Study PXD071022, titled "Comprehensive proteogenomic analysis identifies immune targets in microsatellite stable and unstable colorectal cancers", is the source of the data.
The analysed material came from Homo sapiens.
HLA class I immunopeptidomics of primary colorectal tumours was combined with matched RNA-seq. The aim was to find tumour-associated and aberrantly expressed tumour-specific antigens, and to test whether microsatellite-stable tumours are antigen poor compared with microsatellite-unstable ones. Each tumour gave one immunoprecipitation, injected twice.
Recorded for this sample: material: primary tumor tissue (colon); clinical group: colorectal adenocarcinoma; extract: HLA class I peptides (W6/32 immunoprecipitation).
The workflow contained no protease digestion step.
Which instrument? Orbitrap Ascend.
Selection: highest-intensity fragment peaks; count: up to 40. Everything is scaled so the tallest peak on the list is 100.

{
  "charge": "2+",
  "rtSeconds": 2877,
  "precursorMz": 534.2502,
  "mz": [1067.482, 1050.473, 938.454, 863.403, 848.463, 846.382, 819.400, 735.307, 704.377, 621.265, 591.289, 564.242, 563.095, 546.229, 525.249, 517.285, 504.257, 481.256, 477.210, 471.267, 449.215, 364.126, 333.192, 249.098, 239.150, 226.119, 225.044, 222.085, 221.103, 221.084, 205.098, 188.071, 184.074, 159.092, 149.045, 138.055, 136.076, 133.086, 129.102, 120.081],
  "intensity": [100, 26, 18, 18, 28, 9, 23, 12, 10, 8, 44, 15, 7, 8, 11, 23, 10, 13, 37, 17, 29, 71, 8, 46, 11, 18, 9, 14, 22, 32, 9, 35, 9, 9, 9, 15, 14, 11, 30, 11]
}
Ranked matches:
1. [Gln->pyro-Glu]-QHDISGNKW 99%
PTMs: cyclisation to pyroglutamate on the N-terminus
Calculated mass: 1066.4832 Da
Explained intensity: 49%
Bonds covered: 7 of 8
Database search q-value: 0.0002
Protein: Integrin alpha-11 (ITGA11, Q9UKX5)
Precursor neutral mass: 1066.486 Da
What each peak is:
* 205.10 = y1
* 333.19 = y2
* 504.26 = y4
* 591.29 = y5
* 704.38 = y6
* 819.40 = y7
* 249.10 = b2
* 364.13 = b3
* 477.21 = b4
* 564.24 = b5
* 621.27 = b6
* 735.31 = b7
* 863.40 = b8
* 938.45 = y8-H2O
* 546.23 = b5-H2O
* 846.38 = b8-NH3
* 221.10 = a2
* 449.22 = a4
* 525.25 = parent-H2O++
* 159.09 = immonium W